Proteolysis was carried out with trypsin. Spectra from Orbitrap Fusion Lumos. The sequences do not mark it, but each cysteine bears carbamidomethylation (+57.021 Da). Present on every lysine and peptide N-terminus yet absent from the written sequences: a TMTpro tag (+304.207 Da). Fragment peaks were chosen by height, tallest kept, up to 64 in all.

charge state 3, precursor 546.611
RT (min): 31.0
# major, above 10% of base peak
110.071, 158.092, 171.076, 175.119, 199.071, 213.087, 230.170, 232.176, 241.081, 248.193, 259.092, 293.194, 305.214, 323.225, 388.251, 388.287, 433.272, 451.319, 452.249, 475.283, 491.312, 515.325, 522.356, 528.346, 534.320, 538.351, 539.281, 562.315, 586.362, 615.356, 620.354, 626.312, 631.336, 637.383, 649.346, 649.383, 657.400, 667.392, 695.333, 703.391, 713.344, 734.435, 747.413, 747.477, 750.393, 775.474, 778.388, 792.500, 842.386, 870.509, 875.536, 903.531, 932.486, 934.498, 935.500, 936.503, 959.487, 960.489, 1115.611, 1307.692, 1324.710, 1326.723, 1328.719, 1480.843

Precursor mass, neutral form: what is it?
1636.811 Da, the result of (m/z minus 1.00728) times 3.

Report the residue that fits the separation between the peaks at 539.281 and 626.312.
The match is serine (S): gap 87.031, residue mass 87.032.

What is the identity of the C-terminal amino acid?
K = lysine.

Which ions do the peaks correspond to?
* 451.319 = y1
* 538.351 = y2
* 667.392 = y3
* 452.249 = b1
* 539.281 = b2
* 626.312 = b3
* 713.344 = b4
* 842.386 = b5
* 649.383 = y3-H2O
* 475.283 = b2-CH4SO
* 562.315 = b3-CH4SO
* 649.346 = b4-CH4SO
* 695.333 = b4-H2O
* 778.388 = b5-CH4SO
* 305.214 = intact tag

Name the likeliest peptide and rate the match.
1. M(+15.99)SSSEEESK	99%

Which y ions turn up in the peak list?
y1, y2 and y3.

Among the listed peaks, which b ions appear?
b1, b2, b3, b4 and b5.